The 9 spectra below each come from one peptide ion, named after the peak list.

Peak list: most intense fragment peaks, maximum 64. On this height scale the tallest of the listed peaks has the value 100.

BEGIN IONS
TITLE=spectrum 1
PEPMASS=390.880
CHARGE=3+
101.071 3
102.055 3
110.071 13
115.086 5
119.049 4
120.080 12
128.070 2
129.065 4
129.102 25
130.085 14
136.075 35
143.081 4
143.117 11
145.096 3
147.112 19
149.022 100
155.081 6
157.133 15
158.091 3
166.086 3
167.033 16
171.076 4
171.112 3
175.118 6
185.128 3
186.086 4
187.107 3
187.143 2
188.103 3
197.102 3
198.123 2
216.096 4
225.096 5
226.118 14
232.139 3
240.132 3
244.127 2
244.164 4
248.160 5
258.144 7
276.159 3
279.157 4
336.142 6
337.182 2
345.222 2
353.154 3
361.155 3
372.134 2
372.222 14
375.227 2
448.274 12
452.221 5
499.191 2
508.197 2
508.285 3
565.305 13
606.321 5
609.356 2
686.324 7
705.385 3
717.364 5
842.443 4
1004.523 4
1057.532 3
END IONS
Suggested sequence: LGASHVYAPQK [99%]
Ions assigned: 101.071 Q immonium; 110.071 H immonium; 129.102 y1-18; 130.085 y1-17; 136.075 Y immonium; 143.117 a2; 147.112 y1; 171.112 b2; 216.096 internal-GAS; 258.144 y2-17; 353.154 internal-GASH; 372.222 y3; 565.305 b6; 606.321 y5; 705.385 y6; 842.443 y7; 1057.532 y10

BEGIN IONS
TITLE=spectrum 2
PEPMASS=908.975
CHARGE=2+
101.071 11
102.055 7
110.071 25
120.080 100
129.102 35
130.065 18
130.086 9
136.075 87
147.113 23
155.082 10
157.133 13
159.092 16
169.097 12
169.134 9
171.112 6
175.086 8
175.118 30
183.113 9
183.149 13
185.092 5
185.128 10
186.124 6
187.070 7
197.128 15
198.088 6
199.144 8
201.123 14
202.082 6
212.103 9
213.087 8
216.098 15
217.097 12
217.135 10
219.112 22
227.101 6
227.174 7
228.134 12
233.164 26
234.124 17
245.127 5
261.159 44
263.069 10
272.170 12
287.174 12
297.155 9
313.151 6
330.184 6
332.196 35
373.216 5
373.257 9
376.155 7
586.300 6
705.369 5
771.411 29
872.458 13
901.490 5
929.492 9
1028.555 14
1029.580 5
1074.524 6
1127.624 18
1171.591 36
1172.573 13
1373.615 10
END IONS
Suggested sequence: SGAVDM[Oxidation]IVVDSVAALTPR [90%]
Ions assigned: 175.118 y1; 198.088 b3-18; 216.098 b3; 272.170 y2; 297.155 b4-18; 373.216 y3; 929.492 y9; 1028.555 y10; 1127.624 y11

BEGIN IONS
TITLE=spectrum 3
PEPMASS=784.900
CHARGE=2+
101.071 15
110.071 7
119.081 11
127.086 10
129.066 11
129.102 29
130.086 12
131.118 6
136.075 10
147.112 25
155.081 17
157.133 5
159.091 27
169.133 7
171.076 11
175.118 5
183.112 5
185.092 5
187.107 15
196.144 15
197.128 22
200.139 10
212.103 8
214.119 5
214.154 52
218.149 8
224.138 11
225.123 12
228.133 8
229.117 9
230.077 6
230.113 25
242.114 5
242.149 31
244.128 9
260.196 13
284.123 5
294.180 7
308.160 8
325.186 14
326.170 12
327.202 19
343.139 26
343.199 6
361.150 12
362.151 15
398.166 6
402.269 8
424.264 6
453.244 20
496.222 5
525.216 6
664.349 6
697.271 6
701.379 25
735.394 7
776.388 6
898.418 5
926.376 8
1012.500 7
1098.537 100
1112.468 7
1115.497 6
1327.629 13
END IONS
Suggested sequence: QITQPGENPSDALAK [99%]
Ions assigned: 101.071 a1; 127.086 internal-PG-28; 129.102 y1-18; 130.086 y1-17; 147.112 y1; 155.081 internal-PG; 185.092 internal-PS; 200.139 y2-18; 212.103 internal-NP; 214.154 a2; 218.149 y2; 224.138 b2-18; 225.123 b2-17; 230.113 internal-TQ; 242.149 b2; 284.123 internal-PGE; 325.186 b3-18; 326.170 b3-17; 343.199 b3; 398.166 internal-PGEN; 402.269 y4; 453.244 b4-18; 701.379 y7; 776.388 precursor-17^2+; 1098.537 y11

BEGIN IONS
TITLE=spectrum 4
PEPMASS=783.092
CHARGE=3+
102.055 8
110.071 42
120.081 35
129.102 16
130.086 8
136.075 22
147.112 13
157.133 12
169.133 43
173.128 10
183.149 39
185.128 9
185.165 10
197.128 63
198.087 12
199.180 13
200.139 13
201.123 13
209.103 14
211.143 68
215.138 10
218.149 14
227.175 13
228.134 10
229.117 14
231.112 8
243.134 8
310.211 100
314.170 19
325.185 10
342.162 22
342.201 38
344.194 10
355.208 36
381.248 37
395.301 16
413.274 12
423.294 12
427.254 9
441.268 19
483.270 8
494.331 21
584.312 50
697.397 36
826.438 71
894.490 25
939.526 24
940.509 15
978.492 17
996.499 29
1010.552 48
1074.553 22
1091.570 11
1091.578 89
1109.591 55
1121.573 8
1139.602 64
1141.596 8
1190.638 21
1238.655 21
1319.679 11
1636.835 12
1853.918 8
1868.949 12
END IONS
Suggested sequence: IPVIAGTGANNTVEAIELTQHAK [99%]
Ions assigned: 102.055 E immonium; 110.071 H immonium; 129.102 y1-18; 130.086 y1-17; 147.112 y1; 157.133 internal-IA-28; 169.133 internal-PV-28; 183.149 a2; 185.128 internal-IA; 197.128 internal-PV; 200.139 y2-18; 201.123 y2-17; 209.103 internal-HA; 211.143 b2; 215.138 internal-LT; 218.149 y2; 229.117 internal-VE; 243.134 internal-IE; 310.211 b3; 314.170 internal-EAI; 355.208 y3; 381.248 internal-PVIA; 395.301 a4; 423.294 b4; 427.254 internal-AIEL; 483.270 y4; 494.331 b5; 584.312 y5; 697.397 y6; 826.438 y7; 939.526 y8; 1010.552 y9; 1091.578 b12-18; 1109.591 b12; 1139.602 y10; 1190.638 b13-18; 1319.679 b14-18; 1853.918 y18

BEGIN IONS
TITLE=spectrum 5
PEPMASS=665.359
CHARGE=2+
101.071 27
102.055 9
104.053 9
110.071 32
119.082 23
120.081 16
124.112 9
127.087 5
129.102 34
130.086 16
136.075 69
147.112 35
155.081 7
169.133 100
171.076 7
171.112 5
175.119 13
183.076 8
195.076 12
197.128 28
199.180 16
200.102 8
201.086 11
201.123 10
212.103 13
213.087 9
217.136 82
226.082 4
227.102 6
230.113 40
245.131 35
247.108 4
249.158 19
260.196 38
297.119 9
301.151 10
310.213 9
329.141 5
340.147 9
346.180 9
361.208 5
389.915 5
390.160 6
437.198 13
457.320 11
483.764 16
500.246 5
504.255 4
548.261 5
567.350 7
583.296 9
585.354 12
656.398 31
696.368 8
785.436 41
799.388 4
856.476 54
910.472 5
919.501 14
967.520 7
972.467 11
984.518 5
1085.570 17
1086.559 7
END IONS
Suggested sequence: LMTQAEAEPVIK [99%]
Ions assigned: 101.071 Q immonium; 102.055 E immonium; 104.053 M immonium; 129.102 y1-18; 130.086 y1-17; 147.112 y1; 217.136 a2; 245.131 b2; 260.196 y2; 301.151 internal-TQA; 310.213 internal-PVI; 346.180 b3; 483.764 y9-18^2+; 567.350 y5-18; 585.354 y5; 656.398 y6; 785.436 y7; 856.476 y8; 967.520 y9-17; 984.518 y9; 1085.570 y10

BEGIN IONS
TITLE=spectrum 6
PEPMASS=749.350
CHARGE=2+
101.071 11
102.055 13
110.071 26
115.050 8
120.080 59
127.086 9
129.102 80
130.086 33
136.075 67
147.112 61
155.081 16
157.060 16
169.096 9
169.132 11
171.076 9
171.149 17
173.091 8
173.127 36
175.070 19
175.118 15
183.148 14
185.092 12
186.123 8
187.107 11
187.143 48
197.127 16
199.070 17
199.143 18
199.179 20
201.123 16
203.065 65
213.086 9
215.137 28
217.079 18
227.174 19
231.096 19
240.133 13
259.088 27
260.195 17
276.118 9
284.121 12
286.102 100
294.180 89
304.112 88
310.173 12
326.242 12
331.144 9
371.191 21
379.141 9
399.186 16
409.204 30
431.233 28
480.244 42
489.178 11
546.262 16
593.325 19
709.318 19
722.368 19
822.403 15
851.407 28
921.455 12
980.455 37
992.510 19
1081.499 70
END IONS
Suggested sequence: SDTLTEEEIADFK [99%]
Ions assigned: 102.055 E immonium; 120.080 F immonium; 129.102 y1-18; 130.086 y1-17; 147.112 y1; 175.070 a2; 187.143 internal-TL-28; 197.127 internal-TL-18; 199.070 internal-DT-18; 203.065 b2; 213.086 internal-TE-18; 215.137 internal-TL; 217.079 internal-DT; 231.096 internal-TE; 276.118 a3; 286.102 b3-18; 294.180 y2; 304.112 b3; 399.186 b4-18; 409.204 y3; 480.244 y4; 489.178 internal-TEEE; 593.325 y5; 722.368 y6; 851.407 y7; 980.455 y8; 1081.499 y9

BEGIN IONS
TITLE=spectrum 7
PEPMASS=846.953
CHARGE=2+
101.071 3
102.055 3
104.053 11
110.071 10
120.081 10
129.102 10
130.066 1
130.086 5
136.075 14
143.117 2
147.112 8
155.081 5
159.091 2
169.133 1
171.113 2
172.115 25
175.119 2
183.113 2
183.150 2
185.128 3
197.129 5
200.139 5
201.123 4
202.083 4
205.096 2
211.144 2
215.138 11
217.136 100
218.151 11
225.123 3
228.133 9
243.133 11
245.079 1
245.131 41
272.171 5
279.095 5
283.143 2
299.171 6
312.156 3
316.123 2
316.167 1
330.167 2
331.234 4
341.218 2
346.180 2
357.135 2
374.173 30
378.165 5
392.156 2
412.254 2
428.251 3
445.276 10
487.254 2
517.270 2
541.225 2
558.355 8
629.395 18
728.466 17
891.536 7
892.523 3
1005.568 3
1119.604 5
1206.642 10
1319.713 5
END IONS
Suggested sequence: MIELSNNYVALNLAK [99%]
Ions assigned: 102.055 E immonium; 104.053 M immonium; 129.102 y1-18; 130.086 y1-17; 136.075 Y immonium; 143.117 internal-VA-28; 147.112 y1; 171.113 internal-VA; 185.128 internal-AL; 200.139 y2-18; 201.123 y2-17; 202.083 internal-SN; 215.138 internal-IE-28; 217.136 a2; 218.151 y2; 225.123 internal-IE-18; 228.133 internal-LN; 243.133 internal-IE; 245.131 b2; 299.171 internal-ALN; 312.156 internal-ELS-18; 316.123 internal-SNN; 330.167 internal-ELS; 331.234 y3; 341.218 internal-LNL; 346.180 a3; 374.173 b3; 392.156 internal-NNY; 412.254 internal-ALNL; 428.251 y4-17; 445.276 y4; 487.254 b4; 558.355 y5; 629.395 y6; 728.466 y7; 891.536 y8; 1005.568 y9; 1119.604 y10; 1206.642 y11; 1319.713 y12

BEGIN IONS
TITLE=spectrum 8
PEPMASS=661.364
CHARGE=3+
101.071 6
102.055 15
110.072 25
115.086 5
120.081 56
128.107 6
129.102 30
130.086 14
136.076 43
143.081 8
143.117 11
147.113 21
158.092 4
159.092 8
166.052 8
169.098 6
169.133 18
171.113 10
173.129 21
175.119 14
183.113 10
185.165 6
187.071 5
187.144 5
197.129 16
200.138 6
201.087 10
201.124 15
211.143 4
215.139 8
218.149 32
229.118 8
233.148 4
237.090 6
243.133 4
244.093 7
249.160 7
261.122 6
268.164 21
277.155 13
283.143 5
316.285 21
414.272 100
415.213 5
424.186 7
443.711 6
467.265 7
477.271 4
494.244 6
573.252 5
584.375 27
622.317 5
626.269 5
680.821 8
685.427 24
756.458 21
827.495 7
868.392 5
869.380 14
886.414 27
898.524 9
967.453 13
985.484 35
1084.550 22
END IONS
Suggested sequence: VTENEIAEVVAAATGIPVAK [99%]
Ions assigned: 102.055 E immonium; 115.086 internal-AA-28; 129.102 y1-18; 130.086 y1-17; 143.081 internal-AA; 143.117 internal-VA-28; 147.113 y1; 169.133 internal-PV-28; 171.113 internal-VA; 173.129 a2; 183.113 b2-18; 197.129 internal-PV; 200.138 y2-18; 201.087 internal-AE; 201.124 b2; 211.143 internal-IP; 215.139 internal-EI-28; 218.149 y2; 229.118 internal-EV; 243.133 internal-EI; 244.093 internal-EN; 268.164 internal-GIP; 414.272 y4; 573.252 b5; 584.375 y6; 685.427 y7; 756.458 y8; 827.495 y9; 868.392 b8-18; 869.380 b8-17; 886.414 b8; 898.524 y10; 985.484 b9; 1084.550 b10

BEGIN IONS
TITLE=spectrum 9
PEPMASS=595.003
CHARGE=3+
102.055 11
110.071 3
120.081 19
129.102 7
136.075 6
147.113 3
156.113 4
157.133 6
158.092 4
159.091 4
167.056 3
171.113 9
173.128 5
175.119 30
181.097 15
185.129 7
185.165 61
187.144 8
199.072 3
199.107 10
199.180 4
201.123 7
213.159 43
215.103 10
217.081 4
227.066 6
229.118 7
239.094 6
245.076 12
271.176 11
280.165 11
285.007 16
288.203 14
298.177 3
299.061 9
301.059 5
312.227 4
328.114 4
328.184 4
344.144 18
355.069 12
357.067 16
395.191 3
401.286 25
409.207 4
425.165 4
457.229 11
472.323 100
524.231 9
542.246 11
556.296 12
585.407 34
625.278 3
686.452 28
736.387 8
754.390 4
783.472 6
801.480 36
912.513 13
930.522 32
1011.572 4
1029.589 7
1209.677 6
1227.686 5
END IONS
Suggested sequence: VLVDEPTVEDTIAILR [99%]
Ions assigned: 102.055 E immonium; 157.133 internal-IA-28; 158.092 y1-17; 171.113 internal-PT-28; 173.128 internal-TV-28; 175.119 y1; 181.097 internal-PT-18; 185.129 internal-IA; 185.165 a2; 199.072 internal-DT-18; 199.107 internal-PT; 201.123 internal-TV; 213.159 b2; 215.103 internal-VD; 217.081 internal-DT; 227.066 internal-DE-18; 229.118 internal-VE; 245.076 internal-DE; 271.176 y2-17; 280.165 internal-PTV-18; 288.203 y2; 298.177 internal-PTV; 312.227 b3; 328.184 internal-LVD; 344.144 internal-VDE; 401.286 y3; 457.229 internal-LVDE; 472.323 y4; 542.246 internal-PTVED; 556.296 b5; 585.407 y5; 686.452 y6; 736.387 y13^2+; 754.390 b7; 783.472 y7-18; 801.480 y7; 912.513 y8-18; 930.522 y8; 1011.572 y9-18; 1029.589 y9; 1209.677 y11-18; 1227.686 y11

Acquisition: Proteins were cut into peptides with trypsin. Tandem mass spectra were obtained on Q Exactive. These are deconvoluted peaks, so an ion of higher charge, the precursor included, can appear at its 1+ m/z.